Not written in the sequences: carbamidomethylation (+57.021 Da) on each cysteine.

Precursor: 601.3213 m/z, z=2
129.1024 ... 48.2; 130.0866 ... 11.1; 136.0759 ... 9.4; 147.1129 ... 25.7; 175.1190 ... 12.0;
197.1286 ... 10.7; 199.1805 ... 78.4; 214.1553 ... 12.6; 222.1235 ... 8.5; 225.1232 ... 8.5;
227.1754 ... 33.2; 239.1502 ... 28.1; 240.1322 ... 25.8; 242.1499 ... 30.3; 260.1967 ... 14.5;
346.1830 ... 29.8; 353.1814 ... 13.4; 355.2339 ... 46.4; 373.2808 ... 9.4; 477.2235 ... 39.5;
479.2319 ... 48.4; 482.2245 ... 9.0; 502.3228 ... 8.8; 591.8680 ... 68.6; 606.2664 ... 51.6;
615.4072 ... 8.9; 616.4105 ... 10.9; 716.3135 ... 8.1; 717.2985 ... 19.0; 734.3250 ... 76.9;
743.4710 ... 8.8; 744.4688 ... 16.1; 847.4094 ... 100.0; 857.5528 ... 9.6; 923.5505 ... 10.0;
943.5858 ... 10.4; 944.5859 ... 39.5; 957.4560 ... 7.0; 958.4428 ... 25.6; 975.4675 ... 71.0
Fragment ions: y1 at 175.1190 | y3 at 346.1830 | y4 at 477.2235 | y5 at 606.2664 | y6 at 734.3250 | y7 at 847.4094 | y8 at 975.4675 | b2 at 227.1754 | b3 at 355.2339 | y6-H2O at 716.3135 | y6-NH3 at 717.2985 | y8-H2O at 957.4560 | y8-NH3 at 958.4428 | y8-H2O++ at 479.2319 | a2 at 199.1805 | int(LQ-CO) at 214.1553 | int(LQ) at 242.1499
Peptide call: LLQLQEMGNR
Match confidence: 99%
Alternative assignments: none in contention
PTMs: none
Chemical formula: C50H88N16O16S
Backbone bonds with an ion: 7 of 9
Observed mass: 1200.628 Da
Order not fixed by the main ion series: G8-N9

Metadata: Experimental condition: run type: standard. The fragments were produced by HCD. Origin: chemical peptide synthesis.